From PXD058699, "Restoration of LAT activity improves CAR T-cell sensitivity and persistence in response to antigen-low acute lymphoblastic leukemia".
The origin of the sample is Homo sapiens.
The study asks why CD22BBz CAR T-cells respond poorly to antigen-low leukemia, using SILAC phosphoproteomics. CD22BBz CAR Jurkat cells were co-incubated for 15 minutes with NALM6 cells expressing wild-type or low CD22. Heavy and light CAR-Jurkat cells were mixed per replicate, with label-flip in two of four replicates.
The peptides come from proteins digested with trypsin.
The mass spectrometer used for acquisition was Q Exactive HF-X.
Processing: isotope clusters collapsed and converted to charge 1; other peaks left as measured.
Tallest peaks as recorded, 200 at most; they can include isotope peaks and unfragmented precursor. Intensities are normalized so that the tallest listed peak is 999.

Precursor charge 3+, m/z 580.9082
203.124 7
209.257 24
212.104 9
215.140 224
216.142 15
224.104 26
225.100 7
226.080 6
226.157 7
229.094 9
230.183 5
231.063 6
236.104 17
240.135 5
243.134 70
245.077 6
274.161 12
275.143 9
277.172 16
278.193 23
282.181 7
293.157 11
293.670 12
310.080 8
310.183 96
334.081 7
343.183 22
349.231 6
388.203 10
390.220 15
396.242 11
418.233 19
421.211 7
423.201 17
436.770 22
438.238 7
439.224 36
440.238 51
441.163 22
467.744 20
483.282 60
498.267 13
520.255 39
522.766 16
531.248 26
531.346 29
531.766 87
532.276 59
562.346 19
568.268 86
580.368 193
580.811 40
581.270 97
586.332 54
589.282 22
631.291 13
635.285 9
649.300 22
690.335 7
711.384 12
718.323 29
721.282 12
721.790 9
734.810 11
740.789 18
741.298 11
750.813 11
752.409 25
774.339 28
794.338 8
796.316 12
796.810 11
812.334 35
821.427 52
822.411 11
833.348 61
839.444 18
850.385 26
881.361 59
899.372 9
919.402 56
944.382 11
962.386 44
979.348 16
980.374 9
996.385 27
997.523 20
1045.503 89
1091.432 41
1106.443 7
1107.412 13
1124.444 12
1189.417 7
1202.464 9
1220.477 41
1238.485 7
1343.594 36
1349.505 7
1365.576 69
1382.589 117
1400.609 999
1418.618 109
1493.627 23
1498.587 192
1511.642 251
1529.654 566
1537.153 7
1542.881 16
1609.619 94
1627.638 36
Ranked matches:
1. LEGGR[Label:13C(6)]QDS[Phospho]EDEEER[Label:13C(6)], 99%
PTMs: a heavy SILAC label on R5, phosphorylation on S8 and a heavy SILAC label on R14
Elemental formula: C51[13C]12H102N21O34P
Calculated mass: 1739.7038 Da
Precursor error: -0.6 ppm
Bond coverage: 8 of 13
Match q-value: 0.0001
Protein: Polycomb group RING finger protein 6 (PCGF6, Q9BYE7)
Position in protein: 108-121
Observed mass: 1739.703 Da
Order taken from the database: G4-D7, E9-D10, E13-R14
Ions assigned:
* 215.140 = a2
* 216.142 = a2 iso1
* 243.134 = b2
* 245.077 = internal ED
* 277.172 = internal GGR[Label:13C(6)]
* 293.157 = y2-NH3
* 310.183 = y2
* 421.211 = y3-H2O
* 439.224 = y3
* 568.268 = y4
* 721.282 = y11^2
* 721.790 = y11^2 iso1
* 740.789 = y12-H2O^2
* 794.338 = y6-H2O
* 812.334 = y6
* 881.361 = y7-H3PO4
* 979.348 = y7
* 996.385 = y8-H3PO4
* 1124.444 = y9-H3PO4
* 1343.594 = y11-H3PO4
* 1400.609 = y12-H3PO4
* 1498.587 = y12
* 1529.654 = y13-H3PO4
* 1609.619 = y13-H2O
* 1627.638 = y13